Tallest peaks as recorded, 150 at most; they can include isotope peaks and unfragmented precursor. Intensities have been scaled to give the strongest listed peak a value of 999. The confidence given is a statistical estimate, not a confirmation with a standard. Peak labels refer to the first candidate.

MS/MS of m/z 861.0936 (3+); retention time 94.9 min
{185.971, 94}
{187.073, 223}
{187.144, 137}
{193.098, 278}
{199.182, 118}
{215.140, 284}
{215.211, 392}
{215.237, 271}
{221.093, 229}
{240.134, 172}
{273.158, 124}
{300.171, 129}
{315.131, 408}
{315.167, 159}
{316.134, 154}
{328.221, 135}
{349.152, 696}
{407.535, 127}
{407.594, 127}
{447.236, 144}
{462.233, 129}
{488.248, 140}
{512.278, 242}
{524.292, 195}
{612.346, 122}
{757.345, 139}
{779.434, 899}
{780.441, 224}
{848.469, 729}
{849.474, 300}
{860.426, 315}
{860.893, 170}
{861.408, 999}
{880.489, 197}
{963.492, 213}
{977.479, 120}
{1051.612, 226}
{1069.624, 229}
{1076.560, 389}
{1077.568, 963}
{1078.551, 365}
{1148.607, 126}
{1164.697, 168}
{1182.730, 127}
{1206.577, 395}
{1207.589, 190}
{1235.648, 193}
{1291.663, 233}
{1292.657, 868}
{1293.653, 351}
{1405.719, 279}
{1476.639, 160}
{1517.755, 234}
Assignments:
- 524.292: y4+
- 848.469: y7+ +PNI
- 963.492: y8+ +D
- 1206.577: y10+ +EN
- 1517.755: y13+ +PTI
- 221.093: b2+ +GY
- 349.152: b3+ +Q
- 462.233: b4+ +I
- 977.479: b8+
- 193.098: a2+
- 849.474: y7+ isotope
- 1207.589: y10+ isotope
ID: GYQIWTDISPTIENDPNIMFVK
Certainty: fairly confident
Modifications: none
Molecular formula: C118H177N27O36S
Monoisotopic mass: 2580.2570 Da
Precursor mass error: +0.8 ppm
Bonds covered: 9 of 21
Taxon: Plasmodium falciparum
Measured neutral mass: 2580.259 Da
Residues the ladder does not order: G1-Y2, W5-I8, P10-I12, E13-N14, P16-I18, M19-K22

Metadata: This one is from Plasmodium falciparum 3D7. Recorded for this sample: strain: 3D7. Protease: trypsin. Recorded with HCD fragmentation (instrument: Q Exactive HF-X).